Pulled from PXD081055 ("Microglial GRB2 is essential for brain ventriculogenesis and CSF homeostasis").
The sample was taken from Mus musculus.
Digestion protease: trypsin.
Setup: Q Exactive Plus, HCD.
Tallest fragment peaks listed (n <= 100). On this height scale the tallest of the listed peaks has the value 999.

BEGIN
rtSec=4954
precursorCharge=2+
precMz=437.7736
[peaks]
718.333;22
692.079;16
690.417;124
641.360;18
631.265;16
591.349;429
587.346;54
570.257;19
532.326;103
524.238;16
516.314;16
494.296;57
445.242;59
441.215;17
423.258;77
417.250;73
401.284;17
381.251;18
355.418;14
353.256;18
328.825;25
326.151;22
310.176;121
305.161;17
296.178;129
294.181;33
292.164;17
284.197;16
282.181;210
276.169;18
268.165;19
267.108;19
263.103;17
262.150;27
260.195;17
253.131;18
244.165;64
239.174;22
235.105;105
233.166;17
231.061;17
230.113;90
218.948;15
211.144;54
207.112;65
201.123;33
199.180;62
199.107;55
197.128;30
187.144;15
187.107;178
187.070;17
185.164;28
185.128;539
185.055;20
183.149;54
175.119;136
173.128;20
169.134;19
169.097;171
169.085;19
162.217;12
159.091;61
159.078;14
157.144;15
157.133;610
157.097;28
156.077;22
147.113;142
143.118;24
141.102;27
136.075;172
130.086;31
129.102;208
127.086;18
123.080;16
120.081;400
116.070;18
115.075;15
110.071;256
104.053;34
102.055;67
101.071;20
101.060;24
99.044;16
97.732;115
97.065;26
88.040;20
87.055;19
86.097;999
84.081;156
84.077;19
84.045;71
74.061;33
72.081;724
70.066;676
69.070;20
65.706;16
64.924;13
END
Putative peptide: ALVPALYK - 0.99
PTMs: none; Formula: C43H71N9O10; Calculated mass: 873.5324 Da; Bond coverage: 6 of 7; Protein: Hyccin 2 (Hycc2, Q8C729); Location: 36-43; Protein's organism: Mus musculus
Fragment annotation: P immonium 70.07; V immonium 72.08; K-NH3 immonium 84.08; L/I immonium 86.10; y1-H2O 129.10; y1-NH3 130.09; Y immonium 136.08; int. PA-CO 141.10; y1 147.11; a2 157.13; int. PA 169.10; int. VP-CO 169.13; b2 185.13; int. VP 197.13; int. VPA 268.17; int. PAL 282.18; b3 284.20; y2-H2O 292.16; y5²⁺ 296.18; y2 310.18; a4 353.26; b4 381.25; y3 423.26; int. PALY 445.24; y4 494.30; y5 591.35; y6 690.42